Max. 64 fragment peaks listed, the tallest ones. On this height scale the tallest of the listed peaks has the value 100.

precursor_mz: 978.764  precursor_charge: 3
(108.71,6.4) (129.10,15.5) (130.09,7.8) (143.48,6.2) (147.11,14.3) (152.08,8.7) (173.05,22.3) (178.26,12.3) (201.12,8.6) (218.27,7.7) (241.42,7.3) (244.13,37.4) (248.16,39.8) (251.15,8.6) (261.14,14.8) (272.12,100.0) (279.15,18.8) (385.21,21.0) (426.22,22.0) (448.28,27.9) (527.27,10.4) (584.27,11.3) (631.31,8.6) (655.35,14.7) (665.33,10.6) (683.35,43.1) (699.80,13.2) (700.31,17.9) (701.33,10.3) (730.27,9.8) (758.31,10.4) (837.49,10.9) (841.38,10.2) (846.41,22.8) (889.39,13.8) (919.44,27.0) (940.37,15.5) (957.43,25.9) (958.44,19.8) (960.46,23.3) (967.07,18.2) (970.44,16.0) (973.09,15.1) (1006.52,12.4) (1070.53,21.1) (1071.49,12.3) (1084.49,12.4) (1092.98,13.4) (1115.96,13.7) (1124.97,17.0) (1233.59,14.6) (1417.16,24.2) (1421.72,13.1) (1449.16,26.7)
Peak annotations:
147.11  y1
248.16  y2
448.28  y4
1070.53  y10
1233.59  y11
1124.97  y20²⁺
173.05  b2
272.12  b3
385.21  b4
940.37  b9
699.80  b13²⁺
129.10  y1-H2O
130.09  y1-NH3
1092.98  y20-CH4SO²⁺
1115.96  y20-H2O²⁺
244.13  a3
957.43  parent-CH4SO³⁺
973.09  parent-NH3³⁺
700.31  b13²⁺ iso1
Top candidate: DGVLDSVTDQDSKDSTYSM[Oxidation]SSTLSLTK and a potassium ion in place of a proton (+37.956 Da), position not fixed by the fragments
Confidence: 40%
Precursor neutral mass: 2933.270 Da

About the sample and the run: Recorded for this sample: organism: Saccharomyces cerevisiae. Proteolysis: trypsin. Ions fragmented via HCD.